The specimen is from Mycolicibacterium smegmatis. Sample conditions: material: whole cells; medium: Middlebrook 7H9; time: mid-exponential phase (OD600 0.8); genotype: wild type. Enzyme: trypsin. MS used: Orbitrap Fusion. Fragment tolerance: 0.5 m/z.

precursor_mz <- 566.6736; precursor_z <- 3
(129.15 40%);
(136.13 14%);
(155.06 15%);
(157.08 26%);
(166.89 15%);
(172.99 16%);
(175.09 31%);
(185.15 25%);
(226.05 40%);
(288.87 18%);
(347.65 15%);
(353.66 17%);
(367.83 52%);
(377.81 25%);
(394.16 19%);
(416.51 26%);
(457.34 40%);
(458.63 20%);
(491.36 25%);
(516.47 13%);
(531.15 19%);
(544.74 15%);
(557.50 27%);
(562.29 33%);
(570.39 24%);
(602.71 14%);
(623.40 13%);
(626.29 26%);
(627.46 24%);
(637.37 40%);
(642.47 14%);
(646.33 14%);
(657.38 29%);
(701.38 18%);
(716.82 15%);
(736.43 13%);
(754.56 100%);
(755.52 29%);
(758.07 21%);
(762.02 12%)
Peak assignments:
457.34	y4
570.39	y5 +L
657.38	y6 +S
754.56	y7 +P
377.81	y7++
172.99	b2 +AT
637.37	b7
367.83	b8++ +P
416.51	b9++ +P
129.15	y1-H2O
736.43	y7-H2O
155.06	b2-H2O
755.52	y7 iso1
Suggested sequence: ATAPKPAPPLPSLPGRK, firm
Modifications: none | Formula: C78H132N22O20 | Calculated mass: 1696.9988 Da | Error: +0.1 ppm | Explained intensity: 45% | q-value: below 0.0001 | Source protein: Signal peptide peptidase SppA, 67K type (sppA, A0QSH0) | Taxon: Mycolicibacterium smegmatis | Residues whose order the peaks leave open: A1-T2, A3-A7, P14-K17